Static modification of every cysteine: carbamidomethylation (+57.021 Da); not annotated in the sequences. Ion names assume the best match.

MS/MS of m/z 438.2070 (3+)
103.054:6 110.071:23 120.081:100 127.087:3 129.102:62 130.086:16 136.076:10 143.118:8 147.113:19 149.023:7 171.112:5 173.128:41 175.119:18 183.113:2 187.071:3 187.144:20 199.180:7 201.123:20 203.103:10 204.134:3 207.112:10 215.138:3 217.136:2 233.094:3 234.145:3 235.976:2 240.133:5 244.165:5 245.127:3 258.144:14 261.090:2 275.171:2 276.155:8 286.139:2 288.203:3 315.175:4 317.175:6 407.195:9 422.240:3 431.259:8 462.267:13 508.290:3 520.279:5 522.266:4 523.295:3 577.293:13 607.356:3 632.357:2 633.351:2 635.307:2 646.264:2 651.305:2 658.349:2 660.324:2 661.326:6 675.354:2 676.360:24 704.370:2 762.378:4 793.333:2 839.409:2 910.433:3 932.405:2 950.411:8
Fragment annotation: immonium F at 120.081; y1-H2O at 129.102; y1 at 147.113; y1-NH3 at 130.086; y2-H2O at 258.144; a2 at 207.112; y3 at 407.195; y8 at 950.411; y2 at 276.155; y4 at 520.279; y5 at 635.307; y8-H2O at 932.405; b7 at 793.333
Best match: FSKGEEDLMEK
Est. probability: 0.99
PTMs: none
Chemical formula: C56H89N13O21S
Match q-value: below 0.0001
Neutral mass: 1311.599 Da
Order not fixed by the main ion series: F1-K3, G4-E6

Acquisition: Taxon: Schistosoma mansoni. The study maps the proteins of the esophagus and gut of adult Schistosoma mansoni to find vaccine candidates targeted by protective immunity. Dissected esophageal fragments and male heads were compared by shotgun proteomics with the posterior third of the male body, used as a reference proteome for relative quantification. Conditions of this sample: material: male head; time: adult, 45 days after mouse infection; sex: male. The proteins had been digested by trypsin.